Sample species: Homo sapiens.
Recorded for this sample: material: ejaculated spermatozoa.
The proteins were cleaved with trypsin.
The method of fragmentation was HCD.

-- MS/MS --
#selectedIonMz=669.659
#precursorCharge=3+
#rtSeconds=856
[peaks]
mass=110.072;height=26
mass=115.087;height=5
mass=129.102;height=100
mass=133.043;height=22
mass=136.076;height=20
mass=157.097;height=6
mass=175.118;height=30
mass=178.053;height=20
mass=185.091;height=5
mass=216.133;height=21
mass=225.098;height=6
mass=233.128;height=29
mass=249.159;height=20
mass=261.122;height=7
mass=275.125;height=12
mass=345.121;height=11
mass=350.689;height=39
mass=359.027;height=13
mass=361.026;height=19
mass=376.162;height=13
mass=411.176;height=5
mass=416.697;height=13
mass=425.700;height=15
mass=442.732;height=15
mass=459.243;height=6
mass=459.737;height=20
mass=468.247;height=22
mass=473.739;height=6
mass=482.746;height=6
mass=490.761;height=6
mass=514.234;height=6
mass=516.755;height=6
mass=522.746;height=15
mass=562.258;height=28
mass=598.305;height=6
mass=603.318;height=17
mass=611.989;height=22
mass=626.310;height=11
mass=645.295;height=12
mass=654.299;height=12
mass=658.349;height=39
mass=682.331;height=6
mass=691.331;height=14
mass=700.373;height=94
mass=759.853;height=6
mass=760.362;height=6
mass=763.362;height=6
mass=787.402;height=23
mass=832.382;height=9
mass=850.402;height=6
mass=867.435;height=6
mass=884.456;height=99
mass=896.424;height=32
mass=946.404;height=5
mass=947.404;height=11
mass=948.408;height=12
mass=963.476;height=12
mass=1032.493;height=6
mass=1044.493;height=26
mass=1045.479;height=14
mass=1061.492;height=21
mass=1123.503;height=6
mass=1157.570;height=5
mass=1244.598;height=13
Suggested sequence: SKC[Carbamidomethyl]LHHSIC[Carbamidomethyl]PSPGNKER - 99%
Mods: carbamidomethylation on C3 and carbamidomethylation on C9; Elemental formula: C82H135N29O26S2; Source protein: A-kinase anchor protein 4 (AKAP4, Q5JQC9); Organism: Homo sapiens; Neutral mass: 2005.955 Da; Residues the ladder does not order: S1-K2, G13-E16
Peak labels: y8 (884.46), y6 (700.37), y6^2+ (350.69), y15^2+ (896.42), y1 (175.12), b9^2+ (562.26), imm(H) (110.07), y9 (1044.49), y7 (787.40), imm(C(cam)) (133.04), b2 (216.13), y5 (603.32), y8^2+ (442.73), y9^2+ (522.75), b7^2+ (425.70), y12^2+ (691.33), b7-H2O^2+ (416.70), b3 (376.16), y11 (1244.60), b8 (963.48), int(HH) (275.13), b11-H2O^2+ (645.30), b11^2+ (654.30), b5 (626.31), int(C[Carbamidomethyl]PS) (345.12), b7-H2O (832.38), y9-NH3^2+ (514.23), b7 (850.40), b6 (763.36), int(HS) (225.10), int(PS-CO) (157.10), y13^2+ (759.85), y8-NH3 (867.44), b9 (1123.50), y12-H2O^2+ (682.33), int(C[Carbamidomethyl]LH) (411.18), y10 (1157.57), int(PS) (185.09)